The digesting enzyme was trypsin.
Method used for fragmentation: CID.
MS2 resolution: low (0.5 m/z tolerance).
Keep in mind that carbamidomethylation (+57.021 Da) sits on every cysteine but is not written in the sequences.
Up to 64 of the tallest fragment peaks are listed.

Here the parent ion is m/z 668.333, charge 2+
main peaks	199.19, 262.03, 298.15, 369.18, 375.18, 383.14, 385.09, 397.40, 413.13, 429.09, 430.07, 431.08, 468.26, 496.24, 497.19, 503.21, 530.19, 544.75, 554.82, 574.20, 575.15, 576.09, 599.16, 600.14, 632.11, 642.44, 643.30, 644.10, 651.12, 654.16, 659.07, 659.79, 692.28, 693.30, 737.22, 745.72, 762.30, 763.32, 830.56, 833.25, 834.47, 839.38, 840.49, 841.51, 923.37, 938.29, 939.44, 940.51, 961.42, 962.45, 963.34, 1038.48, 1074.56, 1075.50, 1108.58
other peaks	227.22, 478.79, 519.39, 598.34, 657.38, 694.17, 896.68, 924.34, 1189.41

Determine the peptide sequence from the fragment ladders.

The precursor has m/z 668.333 and charge 2+, which gives a neutral mass of 1334.651 Da.

The y series goes from the C-terminus, and its starting value is water plus a proton (19.018):
y2 262.03: +243.01 = tentatively D + K/Q, or E + N, or G + W, or R + S, order unknown
y3 375.18: +113.15 = L/I
y4 503.21: +128.03 = K/Q
y5 574.20: +70.99 = A
y6 737.22: +163.02 = Y
y7 923.37: +186.15 = W
Subtracting the last y ion from MH+: 412.29 = unidentified residues

b series, N-terminal end first, starting from the mass of a proton (1.007):
b(n) 413.13: +412.12 = unidentified residues
b(n) 599.16: +186.03 = W
b(n) 762.30: +163.14 = Y
b(n) 833.25: +70.95 = A
b(n) 961.42: +128.17 = K/Q
b(n) 1074.56: +113.14 = L/I
b(n) 1189.41: +114.85 = D
Difference between MH+ less water and the last b ion: 128.24 = K/Q

The steps fix {412.12}WYA(K/Q)LD(K/Q), where a mass stands for residues that they leave open. Any L could be I.

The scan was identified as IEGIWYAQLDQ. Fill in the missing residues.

412.12: IEGI, 412.232 by calculation
The peptide's calculated mass is 1334.651 Da.

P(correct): 99%
Assignments:
m/z 574.20: y5
m/z 599.16: b5
m/z 762.30: b6
m/z 503.21: y4
m/z 659.07: p-H2O++
m/z 737.22: y6
m/z 833.25: b7
m/z 1074.56: b9
m/z 575.15: y5 isotope
m/z 923.37: y7
m/z 763.32: b6 isotope
m/z 262.03: y2
m/z 1075.50: b9 isotope
m/z 600.14: b5 isotope
m/z 375.18: y3
m/z 385.09: a4
m/z 961.42: b8
m/z 413.13: b4
m/z 924.34: y7 isotope
m/z 1189.41: b10